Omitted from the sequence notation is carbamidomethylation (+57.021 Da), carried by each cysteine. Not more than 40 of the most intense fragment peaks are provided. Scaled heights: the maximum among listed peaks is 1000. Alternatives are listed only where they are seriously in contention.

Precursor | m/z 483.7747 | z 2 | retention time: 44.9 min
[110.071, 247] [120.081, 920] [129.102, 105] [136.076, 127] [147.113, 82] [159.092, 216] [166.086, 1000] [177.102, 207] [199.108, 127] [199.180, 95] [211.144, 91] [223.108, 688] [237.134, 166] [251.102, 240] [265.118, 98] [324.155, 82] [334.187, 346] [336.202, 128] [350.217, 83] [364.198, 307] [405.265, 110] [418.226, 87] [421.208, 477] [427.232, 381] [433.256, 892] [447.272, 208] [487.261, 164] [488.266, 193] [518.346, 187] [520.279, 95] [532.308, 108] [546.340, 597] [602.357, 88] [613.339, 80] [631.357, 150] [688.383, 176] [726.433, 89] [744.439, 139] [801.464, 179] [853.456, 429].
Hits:
#1 IPVHVPTGF, probability 0.99
Precursor mass error: +1.4 ppm | Backbone bonds with an ion: 7 of 8 | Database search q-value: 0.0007 | Neutral mass: 965.535 Da | Stretches of unproven order: V3-H4
Assigned peaks:
y1: 166.086
Imm-F: 120.081
int(PVHV): 433.256
y2: 223.108
b5: 546.340
y4: 421.208
y8: 853.456
y8^2: 427.232
int(PVH): 334.187
Imm-H: 110.071
b4: 447.272
a5: 518.346
b8: 801.464
int(VH): 237.134
int(PVHVPT): 631.357
b7: 744.439
int(VHV): 336.202
int(PT): 199.108
y5: 520.279
b2: 211.144
b7-H2O: 726.433
y8-H2O^2: 418.226
y3: 324.155

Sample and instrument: The sample material stems from Scophthalmus maximus. Protease for the digest: trypsin. The instrument in this experiment was Q Exactive HF; ions were fragmented by HCD.